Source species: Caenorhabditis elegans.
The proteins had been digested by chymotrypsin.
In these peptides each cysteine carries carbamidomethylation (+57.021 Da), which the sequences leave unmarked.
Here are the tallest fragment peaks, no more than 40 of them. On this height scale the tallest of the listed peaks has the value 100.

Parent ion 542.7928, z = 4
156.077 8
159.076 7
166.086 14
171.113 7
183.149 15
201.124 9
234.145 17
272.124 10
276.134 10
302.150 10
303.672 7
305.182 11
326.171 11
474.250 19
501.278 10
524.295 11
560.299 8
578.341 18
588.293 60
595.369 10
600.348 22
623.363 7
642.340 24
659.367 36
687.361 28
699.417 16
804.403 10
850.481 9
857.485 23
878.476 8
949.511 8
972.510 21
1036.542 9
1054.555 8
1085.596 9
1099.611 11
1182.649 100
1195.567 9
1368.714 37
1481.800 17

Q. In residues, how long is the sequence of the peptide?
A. 20 residues in total.

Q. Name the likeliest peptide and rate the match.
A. GRIM[Oxidation]NVIGEPIDERGPIASK
Conf.: 99%

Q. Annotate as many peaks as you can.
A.
| m/z | ion |
|---|---|
| 159.076 | internal AS |
| 171.113 | internal IG |
| 201.124 | y4-NH3^2 |
| 234.145 | y2 |
| 305.182 | y3 |
| 326.171 | internal PID |
| 474.250 | b4 |
| 524.295 | b5-CH4SO |
| 560.299 | a5 |
| 588.293 | b5 |
| 623.363 | b6-CH4SO |
| 659.367 | a6 |
| 687.361 | b6 |
| 857.485 | y8 |
| 972.510 | y9 |
| 1085.596 | y10 |
| 1182.649 | y11 |
| 1368.714 | y13 |
| 1481.800 | y14 |

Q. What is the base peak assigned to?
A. m/z 1182.649 is labelled y11, which refers to the last 11 residues (PIDERGPIASK), charge 1+.

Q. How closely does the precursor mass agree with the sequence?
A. The theoretical m/z is 542.7928, which gives an error of +0.1 ppm.

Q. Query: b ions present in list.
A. b4, b5 and b6.